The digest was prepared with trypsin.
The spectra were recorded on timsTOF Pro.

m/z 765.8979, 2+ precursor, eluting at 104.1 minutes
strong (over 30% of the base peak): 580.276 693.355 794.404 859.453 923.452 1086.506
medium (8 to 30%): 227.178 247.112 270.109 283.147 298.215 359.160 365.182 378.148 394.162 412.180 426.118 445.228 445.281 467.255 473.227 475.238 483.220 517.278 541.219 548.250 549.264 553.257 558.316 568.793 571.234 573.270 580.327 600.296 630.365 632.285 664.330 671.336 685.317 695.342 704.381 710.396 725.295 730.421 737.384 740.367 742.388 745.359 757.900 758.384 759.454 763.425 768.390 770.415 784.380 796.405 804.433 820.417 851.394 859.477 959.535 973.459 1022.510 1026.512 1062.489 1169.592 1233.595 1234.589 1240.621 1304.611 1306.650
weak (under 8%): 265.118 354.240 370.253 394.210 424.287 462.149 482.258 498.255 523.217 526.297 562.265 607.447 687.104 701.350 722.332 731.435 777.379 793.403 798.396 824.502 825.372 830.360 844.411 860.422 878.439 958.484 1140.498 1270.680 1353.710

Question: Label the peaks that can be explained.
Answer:
- y5+, 580.276
- y9+, 1086.506
- y8+, 923.452
- y7+, 794.404
- y6+, 693.355
- y8-CH4SO+, 859.453
- y9-CH4SO+, 1022.510
- y11+, 1304.611
- b2+, 227.178
- y3+, 365.182
- y10+ isotope, 1234.589
- b3+, 298.215
- b4+, 445.281
- b6+, 737.384
- y10+, 1233.595
- internal-YET, 394.162
- b7-H2O+, 820.417
- y11-CH4SO+, 1240.621
- y5-H2O+, 562.265
- y7-NH3+, 777.379
- y12-CH4SO+, 1353.710

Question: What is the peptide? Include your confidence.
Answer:
1. LLAFYETISQAM[Oxidation]K [0.99]

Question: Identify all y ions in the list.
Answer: y3, y5, y6, y7, y8, y9, y10 and y11.

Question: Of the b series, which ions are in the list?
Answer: b2, b3, b4 and b6.

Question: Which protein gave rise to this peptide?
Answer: Apolipoprotein A-I-1 (O57523, Oncorhynchus mykiss), residues 249 to 261 (not unique: other genes encoding it, 2).

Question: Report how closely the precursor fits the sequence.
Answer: m/z (calc) = 765.8973; error = +0.8 ppm.